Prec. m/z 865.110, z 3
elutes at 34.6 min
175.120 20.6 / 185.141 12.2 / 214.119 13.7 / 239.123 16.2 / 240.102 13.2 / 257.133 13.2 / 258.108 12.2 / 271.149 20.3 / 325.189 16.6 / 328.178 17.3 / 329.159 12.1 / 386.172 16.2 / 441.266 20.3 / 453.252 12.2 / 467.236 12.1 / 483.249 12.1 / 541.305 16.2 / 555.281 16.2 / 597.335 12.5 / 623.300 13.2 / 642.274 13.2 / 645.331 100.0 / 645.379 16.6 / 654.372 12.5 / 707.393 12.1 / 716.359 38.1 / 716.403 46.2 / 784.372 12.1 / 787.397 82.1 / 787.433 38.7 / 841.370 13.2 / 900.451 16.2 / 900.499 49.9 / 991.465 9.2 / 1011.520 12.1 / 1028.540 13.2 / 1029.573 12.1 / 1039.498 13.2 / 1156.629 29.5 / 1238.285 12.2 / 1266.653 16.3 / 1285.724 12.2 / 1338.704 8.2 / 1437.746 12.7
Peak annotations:
- 175.120: y1 +R
- 645.331: y7
- 716.359: y8 +A
- 787.397: y9 +A
- 900.499: y10 +L
- 1028.540: y11 +Q
- 1156.629: y12 +Q
- 214.119: b3 +AAA
- 597.335: b8
- 654.372: b9 +G
- 1039.498: b14
- 1437.746: b18
- 1011.520: y11-NH3
- 1266.653: y13-H2O
- 707.393: b10-H2O
- 258.108: AAD internal
- 386.172: DAAQ internal
Peptide matches:
- AAAVGGLGGAGAADAAQQQQLAAGEAAAAR (0.90)
Modifications: none
Calculated monoisotopic mass: 2592.3004 Da
Explained intensity: 52%
Protein match: CASP-like protein 2A1 (B4FBQ7)
Residues: 9-38
Residues whose order the peaks leave open: V4-G8, A10-D14, A15-Q18, G24-A29

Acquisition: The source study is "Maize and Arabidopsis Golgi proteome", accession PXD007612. Organisms in this study: Arabidopsis thaliana and Zea mays. The sample was digested using trypsin. The spectra were recorded on TripleTOF 5600.